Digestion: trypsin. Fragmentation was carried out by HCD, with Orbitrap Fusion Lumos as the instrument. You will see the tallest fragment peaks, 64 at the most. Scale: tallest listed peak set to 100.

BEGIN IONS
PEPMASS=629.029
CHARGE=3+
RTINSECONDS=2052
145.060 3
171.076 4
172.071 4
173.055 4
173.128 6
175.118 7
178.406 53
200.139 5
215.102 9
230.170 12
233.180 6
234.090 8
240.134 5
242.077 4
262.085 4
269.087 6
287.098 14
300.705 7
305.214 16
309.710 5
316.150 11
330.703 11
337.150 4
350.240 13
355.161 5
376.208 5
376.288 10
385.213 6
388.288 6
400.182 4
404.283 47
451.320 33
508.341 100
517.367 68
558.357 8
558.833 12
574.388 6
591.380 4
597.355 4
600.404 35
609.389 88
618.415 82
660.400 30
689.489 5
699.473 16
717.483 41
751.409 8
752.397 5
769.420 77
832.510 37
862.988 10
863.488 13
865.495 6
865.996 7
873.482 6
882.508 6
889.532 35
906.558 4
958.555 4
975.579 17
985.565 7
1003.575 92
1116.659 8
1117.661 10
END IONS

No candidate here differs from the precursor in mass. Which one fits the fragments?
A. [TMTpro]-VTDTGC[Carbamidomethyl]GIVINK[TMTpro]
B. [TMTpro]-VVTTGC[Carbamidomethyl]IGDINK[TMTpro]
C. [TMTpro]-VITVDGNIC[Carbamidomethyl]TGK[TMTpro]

Option C, [TMTpro]-VITVDGNIC[Carbamidomethyl]TGK[TMTpro]. Matching the b and y ions to the spectrum gives 2 for A, 2 for B and 14 for C.

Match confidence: 99%
Assignments: int. DG-CO = 145.06, int. GN = 172.07, int. DG = 173.06, int. VD = 215.10, int. C[Carbamidomethyl]T-CO = 234.09, int. C[Carbamidomethyl]T = 262.09, int. DGN = 287.10, intact tag = 305.21, int. TVD = 316.15, y4-H2O++ = 376.21, a1 = 376.29, y4++ = 385.21, int. DGNI = 400.18, b1 = 404.28, y1 = 451.32, y2 = 508.34, b2 = 517.37, y3-H2O = 591.38, b3-H2O = 600.40, y3 = 609.39, b3 = 618.42, a4 = 689.49, b4-H2O = 699.47, b4 = 717.48, y4-H2O = 751.41, y4-NH3 = 752.40, y4 = 769.42, b5 = 832.51, y5 = 882.51, b6 = 889.53, a7 = 975.58, b7-H2O = 985.57, b7 = 1003.58, b8 = 1116.66, b8 iso1 = 1117.66